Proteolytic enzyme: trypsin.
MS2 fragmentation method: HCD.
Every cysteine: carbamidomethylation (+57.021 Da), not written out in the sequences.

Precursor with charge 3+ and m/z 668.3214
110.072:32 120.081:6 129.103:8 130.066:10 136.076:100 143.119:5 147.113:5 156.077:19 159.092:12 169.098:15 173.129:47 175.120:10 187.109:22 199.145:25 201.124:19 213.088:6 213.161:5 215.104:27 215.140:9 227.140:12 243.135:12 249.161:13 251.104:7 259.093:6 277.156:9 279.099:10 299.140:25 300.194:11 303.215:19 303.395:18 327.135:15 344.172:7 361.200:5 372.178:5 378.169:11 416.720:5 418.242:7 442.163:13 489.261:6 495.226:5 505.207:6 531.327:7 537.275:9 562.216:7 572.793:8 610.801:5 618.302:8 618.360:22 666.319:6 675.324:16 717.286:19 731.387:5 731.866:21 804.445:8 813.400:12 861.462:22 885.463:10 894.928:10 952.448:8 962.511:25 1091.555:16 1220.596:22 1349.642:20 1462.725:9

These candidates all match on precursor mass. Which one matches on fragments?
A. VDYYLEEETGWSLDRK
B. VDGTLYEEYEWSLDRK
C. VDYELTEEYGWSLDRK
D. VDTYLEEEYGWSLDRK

A
Looking at matched b and y ions, we get 20 for A, 9 for B, 12 for C and 10 for D.

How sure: very strong
Marked peaks:
129.10: y1-H2O+
136.08: immonium Y
147.11: y1+
159.09: immonium W
173.13: internal-SL-CO
187.11: a2+
201.12: internal-SL
215.10: b2+
215.14: internal-LE-CO
243.14: internal-LE
249.16: internal-YL-CO
251.10: internal-DY-CO
259.09: internal-EE
277.16: internal-YL
279.10: internal-DY
299.14: internal-YY-CO
303.22: y2+
327.14: internal-YY
372.18: internal-LEE
378.17: b3+
418.24: y3+
442.16: internal-DYY
531.33: y4+
537.28: y9-H2O++
610.80: y10++
618.36: y5+
666.32: y11-H2O++
675.32: y11++
731.87: y12++
804.45: y6+
813.40: y13++
861.46: y7+
894.93: y14++
952.45: y15++
962.51: y8+
1091.56: y9+
1220.60: y10+
1349.64: y11+
1462.73: y12+